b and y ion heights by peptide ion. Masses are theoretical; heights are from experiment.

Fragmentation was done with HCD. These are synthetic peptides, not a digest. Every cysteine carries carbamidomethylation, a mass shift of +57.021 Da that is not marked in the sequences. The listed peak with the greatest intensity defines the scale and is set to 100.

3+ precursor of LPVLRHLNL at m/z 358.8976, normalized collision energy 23
-----
(132.102, 6) (y1);
(211.144, 2) (b2);
(246.145, 6) (y2);
(310.213, 1) (b3);
(358.732, 8) (b6 2+);
(359.229, 7) (y3);
(383.240, 2) (y6 2+);
(415.274, 2) (b7 2+);
(432.774, 9) (y7 2+);
(472.295, 14) (b8 2+);
(481.301, 100) (y8 2+);
(496.288, 1) (y4);
(579.398, 1) (b5);
(652.389, 3) (y5);
(716.457, 10) (b6);
(765.473, 14) (y6);
(864.541, 5) (y7)
-----

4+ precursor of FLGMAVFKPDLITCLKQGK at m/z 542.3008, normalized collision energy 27
-----
(147.113, 2) (y1);
(204.134, 2) (y2);
(261.160, 14) (b2);
(318.181, 5) (b3);
(332.193, 1) (y3);
(417.729, 4) (y7 2+);
(460.288, 2) (y4);
(474.271, 2) (y8 2+);
(516.625, 3) (y13 3+);
(530.813, 3) (y9 2+);
(549.648, 4) (y14 3+);
(573.327, 15) (y15 3+);
(617.007, 6) (y16 3+);
(636.014, 100) (y17 3+);
(636.853, 12) (y11 2+);
(673.709, 20) (y18 3+);
(700.900, 3) (y12 2+);
(733.403, 8) (y6);
(774.434, 10) (y13 2+);
(823.969, 6) (y14 2+);
(834.450, 8) (y7);
(859.487, 11) (y15 2+);
(1272.698, 2) (y11)
-----

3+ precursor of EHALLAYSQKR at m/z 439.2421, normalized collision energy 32
-----
(175.119, 26) (y1);
(216.140, 1) (y3 2+);
(226.119, 1) (b4 2+);
(259.656, 15) (y4 2+);
(267.109, 27) (b2);
(303.214, 14) (y2);
(338.146, 26) (b3);
(341.188, 16) (y5 2+);
(376.706, 11) (y6 2+);
(431.272, 24) (y3);
(451.230, 22) (b4);
(489.790, 6) (y8 2+);
(518.305, 100) (y4);
(525.309, 9) (y9 2+);
(564.314, 15) (b5);
(593.838, 1) (y10 2+);
(635.351, 16) (b6);
(681.368, 53) (y5);
(752.405, 39) (y6);
(798.414, 1) (b7);
(865.489, 16) (y7);
(978.573, 1) (y8);
(1049.610, 1) (y9)
-----

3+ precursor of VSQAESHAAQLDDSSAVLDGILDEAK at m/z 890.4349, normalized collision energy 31
-----
(147.113, 17) (y1);
(187.108, 10) (b2);
(218.150, 18) (y2);
(347.193, 10) (y3);
(386.203, 8) (b4);
(462.219, 38) (y4);
(676.807, 13) (b13 2+);
(720.323, 7) (b14 2+);
(745.409, 60) (y7);
(810.374, 16) (b8);
(860.436, 77) (y8);
(881.411, 19) (b9);
(973.520, 100) (y9);
(1072.589, 43) (y10);
(1143.626, 21) (y11);
(1230.658, 15) (y12);
(1237.581, 8) (b12)
-----